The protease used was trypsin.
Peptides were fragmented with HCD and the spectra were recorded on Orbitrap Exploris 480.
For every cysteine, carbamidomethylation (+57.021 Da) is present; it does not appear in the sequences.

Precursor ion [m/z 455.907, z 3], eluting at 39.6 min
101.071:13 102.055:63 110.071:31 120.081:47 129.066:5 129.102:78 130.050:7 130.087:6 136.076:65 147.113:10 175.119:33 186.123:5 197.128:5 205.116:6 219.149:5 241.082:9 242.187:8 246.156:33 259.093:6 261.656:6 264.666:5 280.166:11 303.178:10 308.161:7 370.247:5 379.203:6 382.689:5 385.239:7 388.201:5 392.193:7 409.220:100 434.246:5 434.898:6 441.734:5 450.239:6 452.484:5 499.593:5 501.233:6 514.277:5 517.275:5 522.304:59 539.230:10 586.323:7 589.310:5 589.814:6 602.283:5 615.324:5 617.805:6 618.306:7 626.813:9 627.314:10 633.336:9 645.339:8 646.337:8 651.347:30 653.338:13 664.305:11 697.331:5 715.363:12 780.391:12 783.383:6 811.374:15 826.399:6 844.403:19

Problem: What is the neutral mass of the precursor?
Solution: From (m/z − 1.00728) × 3 we get 1364.699 Da.

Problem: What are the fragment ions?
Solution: y(1) +R = 175.119, y(2) +A = 246.156, y(3) +Y = 409.220, y(3)++ = 205.116, y(4) +I = 522.304, y(4)++ = 261.656, y(5) +E = 651.347, y(6) +E = 780.391, b(5) = 586.323, b(6) +E = 715.363, b(7) +E = 844.403, y(3)-NH3 = 392.193, y(5)-H2O = 633.336, b(2)-H2O++ = 120.081, b(7)-H2O = 826.399, int. EE-H2O = 241.082, int. EE = 259.093, Imm-Q = 101.071, Imm-E = 102.055, Imm-Y = 136.076

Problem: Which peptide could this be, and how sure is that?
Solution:
1. KQSELEEIYAR	0.99

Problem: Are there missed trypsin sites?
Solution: 1 found, after K1.

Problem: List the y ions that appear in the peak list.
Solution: y1, y2, y3, y4, y5 and y6.

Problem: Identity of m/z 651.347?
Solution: For m/z 651.347, the assignment is y(5): the last 5 residues (EIYAR), charge 1+.